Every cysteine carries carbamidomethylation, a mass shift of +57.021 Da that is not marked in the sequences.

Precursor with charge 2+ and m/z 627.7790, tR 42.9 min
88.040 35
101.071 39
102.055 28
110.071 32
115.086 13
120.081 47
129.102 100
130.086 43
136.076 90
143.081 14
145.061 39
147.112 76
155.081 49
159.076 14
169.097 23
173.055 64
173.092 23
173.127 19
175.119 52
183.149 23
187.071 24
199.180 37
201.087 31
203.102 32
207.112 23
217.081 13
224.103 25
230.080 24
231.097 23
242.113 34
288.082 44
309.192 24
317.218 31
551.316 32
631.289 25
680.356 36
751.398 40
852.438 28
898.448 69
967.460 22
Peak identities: y1-H2O 129.10; y1 147.11; b2 173.06; immonium F 120.08; b3 288.08; y1-NH3 130.09; y7 751.40; a2 145.06; y6 680.36; a1 88.04; y5 551.32; y3 317.22; y8 852.44; immonium E 102.06; y9 967.46
Match: DGDDTAESFGIK, probability 0.99
Mods: none; Backbone bonds with an ion: 8 of 11; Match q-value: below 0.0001; Taxon: Phaeocystis antarctica; Precursor neutral mass: 1253.543 Da

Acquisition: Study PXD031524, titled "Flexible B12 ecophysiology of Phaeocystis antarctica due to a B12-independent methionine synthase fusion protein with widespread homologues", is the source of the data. The sample originates from Phaeocystis antarctica. Protein digestion was performed with trypsin. Note that the instrument was Q Exactive.